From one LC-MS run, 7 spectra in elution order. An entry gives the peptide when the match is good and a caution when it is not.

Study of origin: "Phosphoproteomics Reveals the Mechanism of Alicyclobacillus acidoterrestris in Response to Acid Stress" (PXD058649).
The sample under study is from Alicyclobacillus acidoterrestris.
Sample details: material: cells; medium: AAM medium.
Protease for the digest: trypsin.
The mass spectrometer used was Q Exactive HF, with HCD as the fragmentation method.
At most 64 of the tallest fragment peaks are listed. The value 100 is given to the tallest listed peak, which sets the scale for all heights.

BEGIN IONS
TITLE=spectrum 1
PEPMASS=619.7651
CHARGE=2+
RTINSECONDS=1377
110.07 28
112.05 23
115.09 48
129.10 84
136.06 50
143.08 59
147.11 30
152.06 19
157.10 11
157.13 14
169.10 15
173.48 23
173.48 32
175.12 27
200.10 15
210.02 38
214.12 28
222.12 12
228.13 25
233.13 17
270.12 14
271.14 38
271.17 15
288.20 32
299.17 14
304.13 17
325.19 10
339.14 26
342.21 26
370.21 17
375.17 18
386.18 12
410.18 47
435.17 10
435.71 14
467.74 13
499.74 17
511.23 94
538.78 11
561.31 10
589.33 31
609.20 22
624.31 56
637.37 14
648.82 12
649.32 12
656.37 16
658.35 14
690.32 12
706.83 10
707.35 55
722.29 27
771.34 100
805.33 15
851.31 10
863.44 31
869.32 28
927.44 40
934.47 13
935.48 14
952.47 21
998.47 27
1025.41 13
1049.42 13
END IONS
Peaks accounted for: 771.34 = y7-H3PO4; 511.23 = y5-H3PO4; 129.10 = internal GV-CO; 143.08 = b2; 624.31 = y6-H3PO4; 115.09 = a2; 410.18 = y4-H3PO4; 927.44 = y9-H3PO4; 271.14 = b4; 869.32 = y7; 214.12 = b3; 110.07 = imm. H; 998.47 = y10-H3PO4; 722.29 = y6; 339.14 = y3-H3PO4; 342.21 = a5; 228.13 = internal AGV; 609.20 = y5; 375.17 = internal AGVM[Oxidation]; 304.13 = internal GVM[Oxidation]; 370.21 = b5; 499.74 = y10-H3PO4++; 805.33 = y7-CH4SO; 200.10 = internal AAG; 435.71 = y8-H3PO4++; 299.17 = internal AAGV; 270.12 = y2; 1025.41 = y9; 386.18 = y7-H3PO4++; 157.10 = internal GV; 435.17 = y7++; 851.31 = y7-H2O
Shortlist:
#1 AAAGVM[Oxidation]ITAS[Phospho]HN: 99%
Modified residues: oxidation on M6 and phosphorylation on S10
Explained intensity: 60%
Species: Alicyclobacillus acidoterrestris
Peptide ends: one end was not made by the enzyme

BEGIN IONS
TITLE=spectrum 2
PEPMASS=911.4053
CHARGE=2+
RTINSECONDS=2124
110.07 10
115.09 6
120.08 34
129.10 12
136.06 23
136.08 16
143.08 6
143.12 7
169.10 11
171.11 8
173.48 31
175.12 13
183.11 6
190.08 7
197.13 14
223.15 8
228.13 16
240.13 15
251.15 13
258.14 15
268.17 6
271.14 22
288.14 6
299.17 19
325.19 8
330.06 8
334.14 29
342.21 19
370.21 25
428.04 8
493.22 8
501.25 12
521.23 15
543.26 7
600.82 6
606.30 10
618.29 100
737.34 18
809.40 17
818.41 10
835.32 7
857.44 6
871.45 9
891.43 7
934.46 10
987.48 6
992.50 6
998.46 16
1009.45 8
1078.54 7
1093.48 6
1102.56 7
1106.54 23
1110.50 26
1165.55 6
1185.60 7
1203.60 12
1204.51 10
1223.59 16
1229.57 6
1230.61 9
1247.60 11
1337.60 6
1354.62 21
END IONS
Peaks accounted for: 618.29 = y6; 1110.50 = y11-H3PO4; 370.21 = b5; 1106.54 = b12-H3PO4; 271.14 = b4; 1354.62 = y13-H3PO4; 299.17 = internal AAGV; 342.21 = a5; 136.08 = imm. Y; 1223.59 = y12-H3PO4; 228.13 = internal AGV; 521.23 = y5; 1203.60 = b13-H3PO4; 501.25 = b6; 1204.51 = b12; 110.07 = imm. H; 1009.45 = y10-H3PO4; 190.08 = y2; 543.26 = internal PPAYN; 115.09 = a2; 143.08 = b2; 288.14 = internal GVM; 992.50 = b11-H3PO4
Shortlist:
#1 AAAGVMITAS[Phospho]HNPPAYNG: 80%
#2 AAAGVMIT[Phospho]ASHNPPAYNG: 20%
The peaks do not settle the modification site.
Species: Alicyclobacillus acidoterrestris

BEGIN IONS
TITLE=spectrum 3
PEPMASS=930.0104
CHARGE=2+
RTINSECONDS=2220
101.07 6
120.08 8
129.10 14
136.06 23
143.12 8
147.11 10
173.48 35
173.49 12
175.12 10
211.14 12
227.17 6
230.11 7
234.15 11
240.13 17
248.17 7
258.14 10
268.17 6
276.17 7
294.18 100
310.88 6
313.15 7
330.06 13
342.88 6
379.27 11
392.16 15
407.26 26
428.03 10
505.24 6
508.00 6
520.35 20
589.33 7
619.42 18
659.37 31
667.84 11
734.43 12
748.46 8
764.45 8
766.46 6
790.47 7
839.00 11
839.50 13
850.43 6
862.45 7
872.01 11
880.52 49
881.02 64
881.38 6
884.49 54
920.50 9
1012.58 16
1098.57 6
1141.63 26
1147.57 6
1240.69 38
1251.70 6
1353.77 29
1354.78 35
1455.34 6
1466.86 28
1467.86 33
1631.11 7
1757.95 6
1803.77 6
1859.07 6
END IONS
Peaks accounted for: 294.18 = b3-H3PO4; 881.02 = precursor-H3PO4++ isotope; 884.49 = y8; 880.52 = precursor-H3PO4++; 1240.69 = y11; 1354.78 = y12 isotope; 1467.86 = y13 isotope; 659.37 = y6; 1353.77 = y12; 1466.86 = y13; 1141.63 = y10; 407.26 = b4-H3PO4; 520.35 = b5-H3PO4; 619.42 = b6-H3PO4; 240.13 = internal EK-H2O; 1012.58 = y9; 392.16 = b3; 129.10 = y1-H2O; 839.50 = y15++ isotope; 211.14 = internal PL; 234.15 = y2; 839.00 = y15++; 147.11 = y1; 258.14 = internal EK; 920.50 = precursor-H2O++; 748.46 = b7-H3PO4; 790.47 = y14++; 313.15 = internal QPS; 101.07 = imm. Q; 505.24 = b4; 227.17 = internal LI
Shortlist:
#1 T[Phospho]PLIIVEKPQPSQISK isolated at M+1: 99%
Modified residues: phosphorylation on T1
Explained intensity: 71%
Species: Alicyclobacillus acidoterrestris

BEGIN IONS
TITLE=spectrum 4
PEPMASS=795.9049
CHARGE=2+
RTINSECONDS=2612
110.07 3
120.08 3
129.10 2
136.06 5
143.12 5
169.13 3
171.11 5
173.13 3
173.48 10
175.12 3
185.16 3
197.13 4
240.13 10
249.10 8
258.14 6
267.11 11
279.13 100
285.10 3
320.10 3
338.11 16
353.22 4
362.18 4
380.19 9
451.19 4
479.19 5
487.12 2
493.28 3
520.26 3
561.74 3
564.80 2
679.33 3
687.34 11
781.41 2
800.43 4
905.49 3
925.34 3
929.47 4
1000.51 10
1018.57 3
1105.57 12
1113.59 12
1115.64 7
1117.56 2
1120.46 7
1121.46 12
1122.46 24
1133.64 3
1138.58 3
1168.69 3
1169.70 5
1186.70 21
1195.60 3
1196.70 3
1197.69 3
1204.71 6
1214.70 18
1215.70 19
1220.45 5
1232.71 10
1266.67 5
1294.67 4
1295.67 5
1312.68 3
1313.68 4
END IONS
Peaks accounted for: 279.13 = y2; 1215.70 = b11-H3PO4 isotope; 1214.70 = b11-H3PO4; 267.11 = b2; 380.19 = b3; 249.10 = b2-H2O; 1115.64 = b10-H3PO4; 1295.67 = b11-H2O isotope; 1294.67 = b11-H2O; 362.18 = b3-H2O; 353.22 = internal VGVP; 1195.60 = b10-H2O; 520.26 = b8-H2O++; 110.07 = imm. H; 1312.68 = b11; 1138.58 = b9-H2O; 493.28 = b4
Shortlist:
#1 EHILLS[Phospho]RQVGVPY: 98%
Modified residues: phosphorylation on S6
Explained intensity: 42%
Species: Alicyclobacillus acidoterrestris
Peptide ends: one end was not made by the enzyme

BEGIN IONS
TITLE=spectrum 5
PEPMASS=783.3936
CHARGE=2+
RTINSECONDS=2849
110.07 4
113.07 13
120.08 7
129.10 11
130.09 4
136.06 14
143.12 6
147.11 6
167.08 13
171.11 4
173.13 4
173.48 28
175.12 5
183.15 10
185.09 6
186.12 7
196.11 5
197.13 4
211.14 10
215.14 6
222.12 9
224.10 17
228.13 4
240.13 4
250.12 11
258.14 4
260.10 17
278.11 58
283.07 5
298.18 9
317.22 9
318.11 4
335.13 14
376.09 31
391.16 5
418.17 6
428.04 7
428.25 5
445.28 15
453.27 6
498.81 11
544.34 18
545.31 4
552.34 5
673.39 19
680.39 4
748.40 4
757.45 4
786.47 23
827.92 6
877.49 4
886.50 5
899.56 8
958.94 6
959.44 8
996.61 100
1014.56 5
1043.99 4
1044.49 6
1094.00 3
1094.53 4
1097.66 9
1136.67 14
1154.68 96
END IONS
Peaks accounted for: 996.61 = y9; 786.47 = y7; 673.39 = y6; 544.34 = y5; 445.28 = y4; 1136.67 = y11-H3PO4; 129.10 = y1-H2O; 498.81 = y9++; 317.22 = y3; 899.56 = y8; 453.27 = internal PLLE; 147.11 = y1; 552.34 = internal PLLEV; 428.25 = y4-NH3; 680.39 = internal PLLEVQ; 130.09 = y1-NH3
Shortlist:
#1 MAQGT[Phospho]PLLEVQGLK isolated at M+1: 99%
Modified residues: phosphorylation on T5
Explained intensity: 33%
Species: Alicyclobacillus acidoterrestris

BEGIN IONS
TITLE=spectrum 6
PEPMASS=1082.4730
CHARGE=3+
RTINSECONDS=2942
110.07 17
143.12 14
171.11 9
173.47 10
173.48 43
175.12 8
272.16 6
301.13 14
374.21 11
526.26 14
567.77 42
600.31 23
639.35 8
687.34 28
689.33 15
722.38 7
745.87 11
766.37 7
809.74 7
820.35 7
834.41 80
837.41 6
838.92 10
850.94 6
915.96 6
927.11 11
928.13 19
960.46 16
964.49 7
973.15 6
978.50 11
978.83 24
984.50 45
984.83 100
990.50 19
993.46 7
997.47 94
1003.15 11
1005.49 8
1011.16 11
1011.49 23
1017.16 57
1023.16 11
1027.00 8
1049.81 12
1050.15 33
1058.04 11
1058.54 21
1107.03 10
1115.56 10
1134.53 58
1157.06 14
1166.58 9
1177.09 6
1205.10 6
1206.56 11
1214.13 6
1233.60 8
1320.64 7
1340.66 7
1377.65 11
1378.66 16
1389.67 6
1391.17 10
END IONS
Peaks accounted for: 997.47 = y8; 834.41 = y7; 1134.53 = y9; 567.77 = y9++; 1050.15 = precursor-H3PO4+++ isotope; 687.34 = y6; 600.31 = y5; 1058.54 = y19-H3PO4++ isotope; 110.07 = imm. H; 1378.66 = y12 isotope; 689.33 = y12++; 301.13 = internal HY; 143.12 = a2; 526.26 = b6-H3PO4; 1049.81 = precursor-H3PO4+++; 1058.04 = y19-H3PO4++; 745.87 = y13++; 374.21 = y3; 1377.65 = y12; 1107.03 = y19++; 1115.56 = y20-H3PO4++; 838.92 = y15++; 171.11 = b2; 1233.60 = y10; 175.12 = y1; 639.35 = b7-H3PO4; 1320.64 = y11; 820.35 = b8-H3PO4; 915.96 = y17-H3PO4++; 272.16 = b3
Shortlist:
#1 AVTGNT[Phospho]IT[Phospho]DRQAT[Phospho]SVLGSVHYFSPEQAR: 70%
#2 AVTGNT[Phospho]IT[Phospho]DRQATS[Phospho]VLGSVHYFSPEQAR: 15%
#3 AVT[Phospho]GNTIT[Phospho]DRQAT[Phospho]SVLGSVHYFSPEQAR: 10%
The peaks do not settle the modification site.
Species: Alicyclobacillus acidoterrestris

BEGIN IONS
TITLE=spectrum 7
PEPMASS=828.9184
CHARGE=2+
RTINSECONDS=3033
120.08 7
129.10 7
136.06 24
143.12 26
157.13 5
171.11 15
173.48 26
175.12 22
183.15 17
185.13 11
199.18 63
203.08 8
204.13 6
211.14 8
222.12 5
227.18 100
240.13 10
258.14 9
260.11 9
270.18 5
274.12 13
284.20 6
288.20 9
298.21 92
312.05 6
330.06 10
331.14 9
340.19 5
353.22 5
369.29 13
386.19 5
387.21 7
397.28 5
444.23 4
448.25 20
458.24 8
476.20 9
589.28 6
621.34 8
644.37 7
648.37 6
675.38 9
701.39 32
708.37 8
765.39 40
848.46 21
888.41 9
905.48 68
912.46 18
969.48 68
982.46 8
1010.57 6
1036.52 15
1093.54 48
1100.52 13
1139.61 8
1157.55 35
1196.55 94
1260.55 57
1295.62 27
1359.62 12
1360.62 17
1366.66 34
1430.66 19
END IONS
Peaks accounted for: 227.18 = b2; 1196.55 = y12-CH4SO; 298.21 = b3; 969.48 = y9; 905.48 = y9-CH4SO; 199.18 = a2; 1260.55 = y12; 1093.54 = y11-CH4SO; 765.39 = y7; 1157.55 = y11; 1366.66 = y14-CH4SO; 701.39 = y7-CH4SO; 1295.62 = y13-CH4SO; 143.12 = internal AV-CO; 175.12 = y1; 848.46 = y8-CH4SO; 1430.66 = y14; 912.46 = y8; 1360.62 = y13 isotope; 1036.52 = y10-CH4SO; 171.11 = internal AV; 1100.52 = y10; 369.29 = a4; 274.12 = internal AVC; 1359.62 = y13; 185.13 = internal LA; 260.11 = internal VCG; 331.14 = internal AVCG; 288.20 = y2; 621.34 = y5; 708.37 = y6; 203.08 = internal VC; 387.21 = internal LAVC; 644.37 = y6-CH4SO; 120.08 = imm. F; 284.20 = internal LAV; 397.28 = b4; 157.13 = internal LA-CO
Shortlist:
#1 ILAVCGMGFGSSM[Oxidation]VLR: 99%
Modified residues: oxidation on M13
Explained intensity: 82%
Species: Alicyclobacillus acidoterrestris